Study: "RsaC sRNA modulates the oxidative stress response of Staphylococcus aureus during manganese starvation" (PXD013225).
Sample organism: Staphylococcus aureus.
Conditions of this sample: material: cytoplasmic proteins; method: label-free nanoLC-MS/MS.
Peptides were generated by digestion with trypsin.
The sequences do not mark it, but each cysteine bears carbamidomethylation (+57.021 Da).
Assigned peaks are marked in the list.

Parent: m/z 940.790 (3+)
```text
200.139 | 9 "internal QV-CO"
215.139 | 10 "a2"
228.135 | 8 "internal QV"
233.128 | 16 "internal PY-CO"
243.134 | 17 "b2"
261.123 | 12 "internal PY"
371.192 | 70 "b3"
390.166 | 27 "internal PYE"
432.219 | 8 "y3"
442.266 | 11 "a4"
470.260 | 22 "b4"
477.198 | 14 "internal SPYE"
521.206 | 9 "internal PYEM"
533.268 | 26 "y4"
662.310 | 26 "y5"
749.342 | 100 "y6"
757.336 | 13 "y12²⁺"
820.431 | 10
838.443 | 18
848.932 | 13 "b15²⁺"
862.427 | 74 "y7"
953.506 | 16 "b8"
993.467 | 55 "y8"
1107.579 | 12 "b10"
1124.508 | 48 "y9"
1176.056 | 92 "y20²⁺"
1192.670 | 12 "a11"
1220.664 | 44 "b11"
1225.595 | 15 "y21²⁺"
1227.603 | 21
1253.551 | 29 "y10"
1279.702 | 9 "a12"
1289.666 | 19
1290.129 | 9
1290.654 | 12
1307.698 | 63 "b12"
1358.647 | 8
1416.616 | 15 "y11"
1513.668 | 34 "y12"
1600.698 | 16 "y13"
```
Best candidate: LEQVPTREPGISPYEMMLSETQER (99%)
Chemical formula: C120H194N32O42S2; Intensity explained: 91%; Backbone bonds with an ion: 16 of 23; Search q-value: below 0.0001; Observed mass: 2819.348 Da; Residues whose order the peaks leave open: L1-E2, P5-E8, P9-G10, Q22-R24